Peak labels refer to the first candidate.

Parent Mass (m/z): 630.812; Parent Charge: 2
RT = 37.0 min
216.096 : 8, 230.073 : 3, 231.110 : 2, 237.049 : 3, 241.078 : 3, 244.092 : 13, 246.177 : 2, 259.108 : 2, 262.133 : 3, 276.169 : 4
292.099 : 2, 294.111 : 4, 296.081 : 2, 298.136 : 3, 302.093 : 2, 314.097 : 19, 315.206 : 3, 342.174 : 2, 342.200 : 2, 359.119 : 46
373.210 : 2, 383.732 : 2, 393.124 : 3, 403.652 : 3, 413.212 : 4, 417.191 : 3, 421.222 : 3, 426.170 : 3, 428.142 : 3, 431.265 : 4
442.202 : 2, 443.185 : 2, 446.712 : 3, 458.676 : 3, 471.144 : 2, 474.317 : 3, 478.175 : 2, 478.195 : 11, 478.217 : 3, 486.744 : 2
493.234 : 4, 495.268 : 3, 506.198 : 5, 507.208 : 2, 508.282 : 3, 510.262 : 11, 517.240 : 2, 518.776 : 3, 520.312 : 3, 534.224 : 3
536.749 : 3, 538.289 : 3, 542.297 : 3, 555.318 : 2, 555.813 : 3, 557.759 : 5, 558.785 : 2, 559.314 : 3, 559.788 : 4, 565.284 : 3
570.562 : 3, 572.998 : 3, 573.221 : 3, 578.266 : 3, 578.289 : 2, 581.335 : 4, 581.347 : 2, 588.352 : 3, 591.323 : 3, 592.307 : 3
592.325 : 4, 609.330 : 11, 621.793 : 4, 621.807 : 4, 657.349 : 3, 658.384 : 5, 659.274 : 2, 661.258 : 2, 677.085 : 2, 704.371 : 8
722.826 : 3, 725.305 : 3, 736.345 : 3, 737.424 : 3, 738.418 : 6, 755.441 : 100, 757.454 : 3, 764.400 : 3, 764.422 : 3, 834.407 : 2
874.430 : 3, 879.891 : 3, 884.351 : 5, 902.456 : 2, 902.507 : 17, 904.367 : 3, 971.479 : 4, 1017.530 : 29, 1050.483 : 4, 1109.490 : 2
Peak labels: 216.096 [a2]; 244.092 [b2]; 246.177 [y2]; 342.174 [internal NNI]; 359.119 [b3]; 413.212 [internal ANNI]; 510.262 [internal PANNI]; 565.284 [y10-NH3(2+)]; 609.330 [internal PANNIV]; 621.807 [p-H2O(2+)]; 658.384 [y6]; 738.418 [y7-NH3]; 755.441 [y7]; 884.351 [b8-H2O]; 902.507 [y8]; 1017.530 [y9]
What it could be:
  (cam)-GEDFPANNIVK, probability 70%
  other, probability 30%
Measured neutral mass: 1259.609 Da

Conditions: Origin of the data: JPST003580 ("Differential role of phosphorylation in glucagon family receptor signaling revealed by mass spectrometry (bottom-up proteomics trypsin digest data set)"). This one is from Homo sapiens. Conditions of this sample: strain: FreeStyle 293-F; material: cells; treatment: glucagon (1-29); dose: 1 µM; time: 10 min. Protein digestion was performed with trypsin.